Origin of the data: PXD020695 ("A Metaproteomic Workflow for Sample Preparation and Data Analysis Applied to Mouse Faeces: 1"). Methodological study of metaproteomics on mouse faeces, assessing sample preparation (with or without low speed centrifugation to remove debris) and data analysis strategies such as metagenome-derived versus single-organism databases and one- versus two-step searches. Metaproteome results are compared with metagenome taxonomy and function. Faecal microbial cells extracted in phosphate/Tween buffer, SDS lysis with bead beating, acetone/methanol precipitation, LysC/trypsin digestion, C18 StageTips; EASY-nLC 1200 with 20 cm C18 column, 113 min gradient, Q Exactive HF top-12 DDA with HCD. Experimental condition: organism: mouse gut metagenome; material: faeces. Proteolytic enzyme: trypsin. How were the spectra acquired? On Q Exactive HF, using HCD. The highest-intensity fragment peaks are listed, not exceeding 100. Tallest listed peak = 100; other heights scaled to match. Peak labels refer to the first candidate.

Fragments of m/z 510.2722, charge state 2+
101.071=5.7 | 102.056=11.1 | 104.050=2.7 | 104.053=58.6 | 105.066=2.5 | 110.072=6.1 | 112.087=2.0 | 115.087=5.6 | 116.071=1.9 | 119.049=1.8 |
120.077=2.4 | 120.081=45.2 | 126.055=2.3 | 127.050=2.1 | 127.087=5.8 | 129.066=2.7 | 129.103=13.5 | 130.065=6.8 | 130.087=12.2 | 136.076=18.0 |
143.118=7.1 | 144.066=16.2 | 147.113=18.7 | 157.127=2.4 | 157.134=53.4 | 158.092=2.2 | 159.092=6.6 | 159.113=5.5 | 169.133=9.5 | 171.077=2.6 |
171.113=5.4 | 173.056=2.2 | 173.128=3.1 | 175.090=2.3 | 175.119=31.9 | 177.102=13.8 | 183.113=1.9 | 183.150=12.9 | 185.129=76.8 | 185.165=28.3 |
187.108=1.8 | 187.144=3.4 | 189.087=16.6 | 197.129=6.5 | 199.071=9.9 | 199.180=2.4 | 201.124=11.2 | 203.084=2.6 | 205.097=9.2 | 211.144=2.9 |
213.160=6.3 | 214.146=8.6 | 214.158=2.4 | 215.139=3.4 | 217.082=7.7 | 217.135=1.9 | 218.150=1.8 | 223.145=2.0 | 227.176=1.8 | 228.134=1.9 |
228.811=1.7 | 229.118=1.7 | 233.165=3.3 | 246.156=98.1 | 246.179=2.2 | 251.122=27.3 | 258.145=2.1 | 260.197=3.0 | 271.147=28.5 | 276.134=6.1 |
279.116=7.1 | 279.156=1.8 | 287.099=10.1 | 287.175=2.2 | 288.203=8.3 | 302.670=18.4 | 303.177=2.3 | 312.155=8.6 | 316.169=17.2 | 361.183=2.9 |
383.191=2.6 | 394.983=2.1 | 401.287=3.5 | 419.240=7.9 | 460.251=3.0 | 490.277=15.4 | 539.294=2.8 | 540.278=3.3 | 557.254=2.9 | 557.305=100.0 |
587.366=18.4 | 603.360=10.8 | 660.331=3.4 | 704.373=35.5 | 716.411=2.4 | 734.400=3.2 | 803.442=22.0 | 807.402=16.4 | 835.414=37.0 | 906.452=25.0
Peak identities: 104.05 is imm. M, 112.09 is imm. R-NH3, 120.08 is imm. F, 157.13 is a2, 158.09 is y1-NH3, 169.13 is internal-PV-CO, 175.09 is internal-AM-CO, 175.12 is y1, 185.13 is b2, 197.13 is internal-PV, 203.08 is internal-AM, 246.16 is y2, 251.12 is internal-MF-CO, 279.12 is internal-MF, 279.16 is y5++, 312.16 is internal-PVD, 316.17 is b3, 361.18 is y3, 383.19 is internal-PVDA, 460.25 is y4, 539.29 is y5-H2O, 540.28 is y5-NH3, 557.31 is y5, 704.37 is y6, 835.41 is y7, 906.45 is y8
Best match: IAMFPVDAR
Confidence: 99%
Mods: none; Calculated monoisotopic mass: 1018.5270 Da; Precursor error: +2.8 ppm; Backbone bonds with an ion: 8 of 8; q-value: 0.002; Precursor neutral mass: 1018.530 Da; Order taken from the database: none